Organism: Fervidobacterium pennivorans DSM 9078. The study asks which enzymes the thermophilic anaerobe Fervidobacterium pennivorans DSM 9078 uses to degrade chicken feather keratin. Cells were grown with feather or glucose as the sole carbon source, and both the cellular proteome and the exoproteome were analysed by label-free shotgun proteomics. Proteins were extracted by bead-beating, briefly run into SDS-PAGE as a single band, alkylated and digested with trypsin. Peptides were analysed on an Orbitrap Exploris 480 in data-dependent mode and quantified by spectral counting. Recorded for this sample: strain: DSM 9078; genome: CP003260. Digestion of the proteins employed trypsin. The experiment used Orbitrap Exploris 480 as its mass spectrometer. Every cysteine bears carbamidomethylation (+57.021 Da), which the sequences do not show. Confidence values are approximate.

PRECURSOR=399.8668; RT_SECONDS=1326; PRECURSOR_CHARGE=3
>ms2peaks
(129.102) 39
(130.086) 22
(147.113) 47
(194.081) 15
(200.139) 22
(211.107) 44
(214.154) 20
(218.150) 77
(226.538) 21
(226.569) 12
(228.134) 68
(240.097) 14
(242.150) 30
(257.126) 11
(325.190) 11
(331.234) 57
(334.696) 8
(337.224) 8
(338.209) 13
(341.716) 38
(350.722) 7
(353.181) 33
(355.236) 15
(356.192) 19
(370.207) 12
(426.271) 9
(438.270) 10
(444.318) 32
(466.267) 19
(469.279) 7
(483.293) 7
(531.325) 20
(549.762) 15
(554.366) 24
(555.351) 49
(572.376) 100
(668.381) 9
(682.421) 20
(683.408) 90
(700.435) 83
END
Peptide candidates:
* VGEDEHSVGLR (more likely than not)
Annotation:
  129.102 a_2
  334.696 y_6²⁺
  531.325 y_5
  549.762 y_10²⁺
  668.381 y_6